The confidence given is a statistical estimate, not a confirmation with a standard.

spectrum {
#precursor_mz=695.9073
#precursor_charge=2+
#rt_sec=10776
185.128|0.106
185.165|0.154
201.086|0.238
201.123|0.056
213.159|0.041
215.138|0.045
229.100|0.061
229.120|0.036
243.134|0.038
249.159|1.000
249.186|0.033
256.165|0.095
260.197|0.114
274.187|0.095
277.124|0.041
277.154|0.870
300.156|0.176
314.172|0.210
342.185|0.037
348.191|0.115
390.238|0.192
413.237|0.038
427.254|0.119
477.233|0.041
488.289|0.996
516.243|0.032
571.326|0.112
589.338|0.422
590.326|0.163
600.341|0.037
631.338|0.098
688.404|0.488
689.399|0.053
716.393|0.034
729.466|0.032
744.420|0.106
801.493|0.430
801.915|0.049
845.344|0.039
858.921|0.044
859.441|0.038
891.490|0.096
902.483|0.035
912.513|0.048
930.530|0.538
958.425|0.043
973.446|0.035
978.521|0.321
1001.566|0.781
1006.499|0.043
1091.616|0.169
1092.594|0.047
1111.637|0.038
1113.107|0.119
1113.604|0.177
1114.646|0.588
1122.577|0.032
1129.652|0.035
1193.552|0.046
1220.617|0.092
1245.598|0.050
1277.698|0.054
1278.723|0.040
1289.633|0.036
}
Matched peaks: 260.197 y2, 488.289 y4, 589.338 y5, 688.404 y6, 801.493 y7, 930.530 y8, 1001.566 y9, 1114.646 y10, 277.154 b2, 390.238 b3, 571.326 y5-H2O, 912.513 y8-H2O, 1113.604 b10-H2O, 249.159 a2, 185.128 int. LA, 185.165 int. LV-CO, 201.086 int. AE, 201.123 int. VT, 213.159 int. LV, 215.138 int. EL-CO, 229.100 int. PM, 243.134 int. EL, 314.172 int. LAE, 342.185 int. PML, 348.191 int. YLA, 413.237 int. AELV, 427.254 int. LAEL, 477.233 int. YLAE
Suggested sequence: LYLAELVTPMLK
P(correct): 99%
Formula: C66H111N13O17S
Error: +4.2 ppm
Intensity explained: 76%
Species: Homo sapiens

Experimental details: Source species: Homo sapiens. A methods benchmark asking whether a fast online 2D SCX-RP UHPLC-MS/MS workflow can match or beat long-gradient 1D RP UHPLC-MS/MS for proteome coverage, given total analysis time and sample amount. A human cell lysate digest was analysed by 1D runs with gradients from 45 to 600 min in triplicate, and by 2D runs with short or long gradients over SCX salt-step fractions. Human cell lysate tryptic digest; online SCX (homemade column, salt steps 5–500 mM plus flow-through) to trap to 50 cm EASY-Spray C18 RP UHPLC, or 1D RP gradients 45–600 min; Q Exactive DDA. For these spectra the fragmentation method was HCD.